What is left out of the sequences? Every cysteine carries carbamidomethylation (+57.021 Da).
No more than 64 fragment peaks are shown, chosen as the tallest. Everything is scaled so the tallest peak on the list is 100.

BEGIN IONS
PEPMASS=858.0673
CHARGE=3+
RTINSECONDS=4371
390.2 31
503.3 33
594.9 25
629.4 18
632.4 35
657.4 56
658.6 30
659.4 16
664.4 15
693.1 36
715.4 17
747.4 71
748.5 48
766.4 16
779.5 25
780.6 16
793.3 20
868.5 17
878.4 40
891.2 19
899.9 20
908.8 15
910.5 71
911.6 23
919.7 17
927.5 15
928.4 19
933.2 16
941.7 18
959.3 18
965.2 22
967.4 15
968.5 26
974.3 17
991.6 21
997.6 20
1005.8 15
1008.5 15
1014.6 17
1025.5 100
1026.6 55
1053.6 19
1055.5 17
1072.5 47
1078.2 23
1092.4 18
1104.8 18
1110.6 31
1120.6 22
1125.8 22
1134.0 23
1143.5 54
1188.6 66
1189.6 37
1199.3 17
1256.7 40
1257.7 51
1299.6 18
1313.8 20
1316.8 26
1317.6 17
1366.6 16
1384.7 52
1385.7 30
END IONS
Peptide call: TSVLNELQEEIGAYDYDELQSR
Estimated confidence: 0.99
Molecular formula: C110H170N28O43
Monoisotopic mass: 2571.1977 Da
Precursor error: -6.8 ppm
Bond coverage: 13 of 21
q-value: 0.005
Peptide ends: one end was not made by the enzyme
Peak labels: 390.2 (y(3)), 503.3 (y(4)), 594.9 (y(9)(2+)), 632.4 (y(5)), 657.4 (b(12)(2+)), 693.1 (b(13)(2+)), 715.4 (y(12)(2+)), 747.4 (y(6)), 868.5 (b(8)-17), 908.8 (y(15)(2+)), 910.5 (y(7)), 911.6 (y(7)+i), 965.2 (y(16)(2+)), 1008.5 (y(8)-17), 1014.6 (b(9)), 1025.5 (y(8)), 1026.6 (y(8)+i), 1092.4 (b(19)(2+)), 1143.5 (b(10)), 1188.6 (y(9)), 1189.6 (y(9)+i), 1256.7 (b(11)), 1299.6 (y(11)-17), 1313.8 (b(12)), 1384.7 (b(13)), 1385.7 (b(13)+i)

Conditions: The study covers Mus musculus and Rattus norvegicus. Experimental condition: method: Orbitrap Elite, nanoLC-MS/MS, CID top-10, positive; genotype: wild type; treatment: affinity purification with anti-His-tag antibody. The digesting enzyme was trypsin. Peptide fragmentation: CID. Fragment masses are of low resolution, good to about 0.5 m/z.